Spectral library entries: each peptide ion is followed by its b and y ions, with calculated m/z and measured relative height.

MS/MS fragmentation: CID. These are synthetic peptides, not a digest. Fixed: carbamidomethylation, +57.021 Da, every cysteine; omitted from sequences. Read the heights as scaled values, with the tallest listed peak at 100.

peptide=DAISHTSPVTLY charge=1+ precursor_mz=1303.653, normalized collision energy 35
524.246[8] [b5] 592.334[5] [y5] 625.294[27] [b6] 679.366[4] [y6] 712.326[38] [b7] 780.414[2] [y7] 809.379[4] [b8] 908.447[36] [b9]
917.473[15] [y8] 1004.505[21] [y9] 1009.495[20] [b10] 1117.589[6] [y10] 1122.579[100] [b11] 1188.626[21] [y11]

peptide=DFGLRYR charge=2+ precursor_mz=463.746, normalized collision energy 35
175.119[1] [y1] 332.698[2] [y5(2+)] 338.182[1] [y2] 406.232[100] [y6(2+)] 752.373[1] [b6]

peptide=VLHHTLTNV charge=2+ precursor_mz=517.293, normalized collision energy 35
213.160[3] [b2] 232.129[8] [y2] 333.177[10] [y3] 350.219[3] [b3] 351.208[3] [b6(2+)] 401.732[6] [b7(2+)] 411.217[7] [y7(2+)] 446.261[2] [y4]
458.754[100] [b8(2+)] 467.759[11] [y8(2+)] 487.278[5] [b4] 547.309[2] [y5] 588.325[4] [b5] 684.367[6] [y6] 701.409[19] [b6] 802.457[13] [b7]
821.426[9] [y7] 916.500[3] [b8]

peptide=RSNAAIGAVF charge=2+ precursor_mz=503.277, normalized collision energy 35
166.086[12] [y1] 265.155[10] [y2] 336.192[3] [y3] 371.204[21] [b8(2+)] 393.213[5] [y4] 420.738[100] [b9(2+)] 429.220[22] [b4] 613.342[10] [b6]
670.363[2] [b7] 741.400[30] [b8] 762.414[1] [y8] 840.469[31] [b9]

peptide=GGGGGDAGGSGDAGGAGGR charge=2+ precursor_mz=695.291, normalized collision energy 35
286.115[2] [b5] 289.162[14] [y3] 360.199[5] [y4] 401.142[12] [b6] 417.220[11] [y5] 459.705[2] [y12(2+)] 472.179[15] [b7] 474.242[23] [y6]
495.223[3] [y13(2+)] 529.200[7] [b8] 545.279[26] [y7] 581.248[7] [y15(2+)] 586.222[9] [b9] 609.758[7] [y16(2+)] 638.269[26] [y17(2+)] 660.306[21] [y8]
666.780[8] [y18(2+)] 673.254[11] [b10] 717.327[45] [y9] 804.359[29] [y10] 845.302[14] [b12] 861.381[29] [y11] 916.339[5] [b13] 918.402[100] [y12]
973.361[7] [b14] 989.440[38] [y13] 1101.419[6] [b16] 1104.466[4] [y14] 1161.488[4] [y15]

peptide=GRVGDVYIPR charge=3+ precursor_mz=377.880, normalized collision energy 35
136.589[9] [y2(2+)] 175.119[4] [y1] 193.132[9] [y3(2+)] 243.127[1] [b5(2+)] 272.172[100] [y2] 274.663[67] [y4(2+)] 292.661[97] [b6(2+)] 324.197[11] [y5(2+)]
385.256[74] [y3] 430.735[70] [b8(2+)] 485.247[25] [b5] 548.319[64] [y4] 584.315[52] [b6] 747.378[17] [b7]